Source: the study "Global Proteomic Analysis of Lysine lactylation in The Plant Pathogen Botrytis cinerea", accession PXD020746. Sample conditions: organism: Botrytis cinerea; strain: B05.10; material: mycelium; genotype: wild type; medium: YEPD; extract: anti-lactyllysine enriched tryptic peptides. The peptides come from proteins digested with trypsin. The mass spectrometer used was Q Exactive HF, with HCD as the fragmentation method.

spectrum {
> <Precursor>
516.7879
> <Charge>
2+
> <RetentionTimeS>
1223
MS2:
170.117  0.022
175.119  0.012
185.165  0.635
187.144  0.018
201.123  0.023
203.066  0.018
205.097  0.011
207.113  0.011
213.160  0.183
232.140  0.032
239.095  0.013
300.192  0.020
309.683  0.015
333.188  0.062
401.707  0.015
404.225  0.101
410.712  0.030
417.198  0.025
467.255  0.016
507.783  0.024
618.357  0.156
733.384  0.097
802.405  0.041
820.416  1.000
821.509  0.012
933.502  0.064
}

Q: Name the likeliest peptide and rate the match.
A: VISDK(hib)ATGR 0.90

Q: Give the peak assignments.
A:
- y1, 175.119
- a2, 185.165
- int IS, 201.123
- int SD, 203.066
- b2, 213.160
- y2, 232.140
- b3, 300.192
- y5(2+), 309.683
- y3, 333.188
- y7-H2O(2+), 401.707
- y4, 404.225
- y7(2+), 410.712
- int SDK(hib), 417.198
- y8(2+), 467.255
- parent-H2O(2+), 507.783
- y5, 618.357
- y6, 733.384
- y7-H2O, 802.405
- y7, 820.416
- y8, 933.502

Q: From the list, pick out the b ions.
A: b2 and b3.